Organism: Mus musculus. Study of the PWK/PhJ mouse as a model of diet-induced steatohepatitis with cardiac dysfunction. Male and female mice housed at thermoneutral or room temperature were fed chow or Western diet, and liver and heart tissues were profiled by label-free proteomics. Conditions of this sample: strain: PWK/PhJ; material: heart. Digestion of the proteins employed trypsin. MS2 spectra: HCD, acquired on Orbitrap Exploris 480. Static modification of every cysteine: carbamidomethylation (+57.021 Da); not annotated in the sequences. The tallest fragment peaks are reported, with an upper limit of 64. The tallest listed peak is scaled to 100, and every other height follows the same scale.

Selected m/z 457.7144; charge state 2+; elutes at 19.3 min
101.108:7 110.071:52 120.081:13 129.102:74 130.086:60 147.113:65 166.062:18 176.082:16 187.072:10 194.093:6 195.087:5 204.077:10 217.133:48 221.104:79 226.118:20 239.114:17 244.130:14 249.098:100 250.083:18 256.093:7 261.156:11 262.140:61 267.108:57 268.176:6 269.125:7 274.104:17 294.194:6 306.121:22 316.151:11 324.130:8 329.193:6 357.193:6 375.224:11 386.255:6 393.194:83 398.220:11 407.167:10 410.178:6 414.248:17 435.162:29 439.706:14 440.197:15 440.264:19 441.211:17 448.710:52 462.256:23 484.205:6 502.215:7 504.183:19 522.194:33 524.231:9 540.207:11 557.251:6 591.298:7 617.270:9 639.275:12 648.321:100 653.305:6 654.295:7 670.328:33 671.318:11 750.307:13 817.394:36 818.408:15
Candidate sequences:
1. EHGESLDK - secure
Modified residues: none
Intensity explained: 63%
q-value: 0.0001
Source protein: Titin (Ttn, A2ASS6)
Location: 23686-23693
Stretches of unproven order: none
Peak labels: 249.098 = b2-18, 648.321 = y6, 393.194 = y7^2, 129.102 = y1-18, 147.113 = y1, 262.140 = y2, 130.086 = y1-17, 267.108 = b2, 448.710 = parent-18^2, 110.071 = H immonium, 522.194 = b5-18, 435.162 = b4-18, 462.256 = y4, 306.121 = b3-18, 239.114 = a2, 274.104 = int(GES), 244.130 = y2-18, 750.307 = b7-18, 375.224 = y3, 540.207 = b5, 316.151 = y6-17^2, 187.072 = int(GE), 324.130 = b3, 101.108 = K immonium, 256.093 = int(GES-18), 591.298 = y5, 195.087 = int(HG)